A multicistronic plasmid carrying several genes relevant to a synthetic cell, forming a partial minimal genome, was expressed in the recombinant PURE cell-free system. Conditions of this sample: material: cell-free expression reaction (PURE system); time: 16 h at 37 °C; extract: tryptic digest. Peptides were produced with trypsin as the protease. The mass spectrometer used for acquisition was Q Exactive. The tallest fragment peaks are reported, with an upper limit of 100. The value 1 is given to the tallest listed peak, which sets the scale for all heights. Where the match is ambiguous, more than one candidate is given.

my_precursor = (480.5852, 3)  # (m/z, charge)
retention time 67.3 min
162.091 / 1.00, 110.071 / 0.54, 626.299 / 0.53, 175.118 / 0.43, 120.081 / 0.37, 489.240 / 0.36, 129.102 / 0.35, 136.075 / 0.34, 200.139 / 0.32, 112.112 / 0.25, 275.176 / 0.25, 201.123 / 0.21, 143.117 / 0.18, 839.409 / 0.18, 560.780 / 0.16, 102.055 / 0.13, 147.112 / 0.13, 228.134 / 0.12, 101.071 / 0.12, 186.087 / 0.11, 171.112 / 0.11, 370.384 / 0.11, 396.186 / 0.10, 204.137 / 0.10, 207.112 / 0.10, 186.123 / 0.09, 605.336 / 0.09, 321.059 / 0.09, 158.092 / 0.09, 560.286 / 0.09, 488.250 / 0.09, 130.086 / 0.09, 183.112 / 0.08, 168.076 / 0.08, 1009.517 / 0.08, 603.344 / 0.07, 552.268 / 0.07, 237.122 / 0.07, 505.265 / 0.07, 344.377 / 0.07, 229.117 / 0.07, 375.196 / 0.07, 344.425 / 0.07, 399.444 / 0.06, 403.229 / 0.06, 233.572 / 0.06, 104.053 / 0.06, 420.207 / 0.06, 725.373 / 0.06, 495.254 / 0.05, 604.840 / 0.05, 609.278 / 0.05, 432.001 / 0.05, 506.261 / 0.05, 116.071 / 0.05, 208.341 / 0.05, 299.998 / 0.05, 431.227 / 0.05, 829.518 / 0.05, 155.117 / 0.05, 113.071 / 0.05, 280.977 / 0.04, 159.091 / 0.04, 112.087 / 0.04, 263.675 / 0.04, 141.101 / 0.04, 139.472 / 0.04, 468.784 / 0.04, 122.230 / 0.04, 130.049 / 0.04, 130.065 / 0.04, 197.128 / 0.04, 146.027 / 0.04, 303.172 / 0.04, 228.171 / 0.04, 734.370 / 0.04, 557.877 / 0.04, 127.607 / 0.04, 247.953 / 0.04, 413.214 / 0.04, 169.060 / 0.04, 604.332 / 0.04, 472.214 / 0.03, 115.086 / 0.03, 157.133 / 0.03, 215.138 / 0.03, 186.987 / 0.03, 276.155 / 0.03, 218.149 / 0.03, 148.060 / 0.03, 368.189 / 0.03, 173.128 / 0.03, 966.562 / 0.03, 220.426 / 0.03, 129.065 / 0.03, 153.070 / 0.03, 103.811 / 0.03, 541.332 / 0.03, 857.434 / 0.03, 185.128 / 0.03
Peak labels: 175.118: y1 +R | 375.196: y3 +AE | 489.240: y4 +N | 626.299: y5 +H | 725.373: y6 +V | 839.409: y7 +N | 420.207: y7 2+ | 1009.517: y9 +GI | 505.265: y9 2+ | 303.172: b2 +[+26.0157]-LY | 431.227: b3 +Q | 488.250: b4 +G | 158.092: y1-NH3 | 472.214: y4-NH3 | 609.278: y5-NH3 | 560.780: y10-NH3 2+ | 413.214: b3-H2O | 560.286: b10-NH3 2+ | 112.112: a1 | 275.176: a2 | 403.229: a3 | 101.071: immonium Q | 102.055: immonium E | 110.071: immonium H | 112.087: immonium R-NH3 | 136.075: immonium Y
Likeliest peptide: [+26.0157]-LYQGINVHNAER
Confidence: very likely, 85%
Next best: none found
Modifications: an acetaldehyde adduct on the N-terminus
Calculated mass: 1438.7317 Da
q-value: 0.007
Protein match: Glycerol-3-phosphate acyltransferase (plsB, P58130)
Residues the ladder does not order: L1-Y2, A10-E11